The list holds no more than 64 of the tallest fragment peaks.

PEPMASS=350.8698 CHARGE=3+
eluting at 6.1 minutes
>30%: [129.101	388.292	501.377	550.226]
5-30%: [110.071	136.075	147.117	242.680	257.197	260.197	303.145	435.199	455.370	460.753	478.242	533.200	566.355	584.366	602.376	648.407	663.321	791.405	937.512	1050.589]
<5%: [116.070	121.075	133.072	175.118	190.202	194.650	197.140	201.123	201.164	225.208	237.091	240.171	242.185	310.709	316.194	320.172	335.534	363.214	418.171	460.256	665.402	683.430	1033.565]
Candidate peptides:
- YRDDLKIK (prob. 0.60)
- YDRDLKIK (prob. 0.15)
Ions assigned for the first candidate: 129.101 = y1-H2O; 136.075 = imm. Y; 194.650 = y3++; 242.185 = y2-H2O; 242.680 = y4-NH3++; 260.197 = y2; 303.145 = b2-NH3; 320.172 = b2; 388.292 = y3; 418.171 = b3-NH3; 435.199 = b3; 501.377 = y4; 533.200 = b4-NH3; 550.226 = b4; 791.405 = b6; 1050.589 = parent

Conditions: The digest was prepared with trypsin.